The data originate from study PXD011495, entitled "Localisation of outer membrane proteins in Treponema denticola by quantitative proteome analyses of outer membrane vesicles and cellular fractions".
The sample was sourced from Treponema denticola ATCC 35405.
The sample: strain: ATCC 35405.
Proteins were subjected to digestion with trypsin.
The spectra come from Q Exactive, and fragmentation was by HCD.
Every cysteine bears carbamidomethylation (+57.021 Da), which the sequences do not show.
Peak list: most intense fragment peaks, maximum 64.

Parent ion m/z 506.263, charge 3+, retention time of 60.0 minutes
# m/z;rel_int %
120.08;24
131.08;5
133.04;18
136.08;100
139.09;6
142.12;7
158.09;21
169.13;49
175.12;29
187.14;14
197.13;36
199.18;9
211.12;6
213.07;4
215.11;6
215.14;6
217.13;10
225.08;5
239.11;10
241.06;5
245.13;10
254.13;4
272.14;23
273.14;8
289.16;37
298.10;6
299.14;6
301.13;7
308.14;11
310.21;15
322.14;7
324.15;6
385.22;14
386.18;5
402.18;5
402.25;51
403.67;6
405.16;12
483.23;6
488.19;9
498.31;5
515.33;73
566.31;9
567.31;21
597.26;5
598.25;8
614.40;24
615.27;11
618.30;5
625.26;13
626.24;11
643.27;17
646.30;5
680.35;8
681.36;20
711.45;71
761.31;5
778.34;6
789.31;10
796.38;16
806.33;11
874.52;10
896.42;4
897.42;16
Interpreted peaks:
| m/z | ion |
|---|---|
| 175.12 | y1 +R |
| 289.16 | y3 +GG |
| 402.25 | y4 +I |
| 515.33 | y5 +I |
| 614.40 | y6 +V |
| 711.45 | y7 +P |
| 874.52 | y8 +Y |
| 405.16 | b3 +CPF |
| 643.27 | b5 +TH |
| 322.14 | b5 2+ |
| 806.33 | b6 +Y |
| 403.67 | b6 2+ |
| 158.09 | y1-NH3 |
| 215.11 | y2-NH3 |
| 272.14 | y3-NH3 |
| 385.22 | y4-NH3 |
| 498.31 | y5-NH3 |
| 488.19 | b4-H2O |
| 625.26 | b5-H2O |
| 133.04 | a1 |
| 615.27 | a5 |
| 778.34 | a6 |
| 169.13 | internal PV-CO |
| 197.13 | internal PV |
| 211.12 | internal TH-CO |
| 217.13 | internal PF-CO |
| 239.11 | internal TH |
| 245.13 | internal PF |
| 273.14 | internal HY-CO |
| 301.13 | internal HY |
| 310.21 | internal PVI |
| 386.18 | internal FTH |
| 402.18 | internal THY |
| 483.23 | internal PFTH |
| 646.30 | internal PFTHY |
| 120.08 | immonium F |
| 136.08 | immonium Y |
Potential peptides: {"CPFTHYPVIIGGR": "99%"}
Modifications: only the fixed ones | Intensity explained: 77% | Bonds covered: 8 of 12 | From protein: Pyruvate ferredoxin/flavodoxin oxidoreductase family protein (TDE_0665, Q73PY0) | Protein's organism: Treponema denticola | Stretches of unproven order: C1-F3, T4-H5